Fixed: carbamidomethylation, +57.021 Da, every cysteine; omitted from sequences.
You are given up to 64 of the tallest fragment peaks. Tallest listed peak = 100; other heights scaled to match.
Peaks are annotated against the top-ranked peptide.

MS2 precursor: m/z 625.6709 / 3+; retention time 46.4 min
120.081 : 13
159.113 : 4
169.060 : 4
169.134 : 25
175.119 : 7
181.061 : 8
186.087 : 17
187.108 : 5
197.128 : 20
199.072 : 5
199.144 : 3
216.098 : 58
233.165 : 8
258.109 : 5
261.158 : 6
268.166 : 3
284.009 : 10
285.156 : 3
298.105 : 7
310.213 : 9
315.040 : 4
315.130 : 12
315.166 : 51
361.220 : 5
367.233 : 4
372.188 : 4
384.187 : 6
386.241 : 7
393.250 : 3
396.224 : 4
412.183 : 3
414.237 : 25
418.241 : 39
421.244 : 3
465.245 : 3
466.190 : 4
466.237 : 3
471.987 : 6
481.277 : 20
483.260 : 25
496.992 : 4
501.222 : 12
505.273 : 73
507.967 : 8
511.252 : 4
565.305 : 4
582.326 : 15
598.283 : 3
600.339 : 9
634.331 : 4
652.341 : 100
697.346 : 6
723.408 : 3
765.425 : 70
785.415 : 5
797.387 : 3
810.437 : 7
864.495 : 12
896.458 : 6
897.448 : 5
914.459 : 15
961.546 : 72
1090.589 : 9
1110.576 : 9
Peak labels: 175.119 y1 +R; 361.220 y3 +SV; 418.241 y4 +G; 505.273 y5 +S; 652.341 y6 +F; 765.425 y7 +L; 864.495 y8 +V; 961.546 y9 +P; 481.277 y9++; 1090.589 y10 +E; 216.098 b2 +SQ; 315.166 b3 +V; 414.237 b4 +V; 600.339 b6 +SV; 785.415 b8 +GQ; 914.459 b9 +E; 1110.576 b11 +PV; 634.331 y6-H2O; 199.072 b2-NH3; 396.224 b4-H2O; 483.260 b5-H2O; 582.326 b6-H2O; 386.241 a4; 159.113 internal VS-CO; 169.134 internal PV-CO; 186.087 internal GQ; 187.108 internal VS; 197.128 internal PV; 199.144 internal VV; 233.165 internal LF-CO; 258.109 internal QE; 261.158 internal LF; 285.156 internal VGQ; 310.213 internal PVL; 315.130 internal GQE; 372.188 internal SVGQ; 412.183 internal GQEP; 120.081 imm. F
Suggested sequence: SQVVSVGQEPVLFSGSVR (99%)
PTMs: none; Chemical formula: C82H135N23O27; Calculated monoisotopic mass: 1873.9898 Da; Share of listed intensity explained: 85%; Cleavages seen: 13 of 17; From protein: Antigen peptide transporter 2 (TAP2, Q03519); Location: 544-561; Species: Homo sapiens; Neutral mass: 1873.991 Da

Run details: Species: Homo sapiens. Ion dissociation was performed by HCD.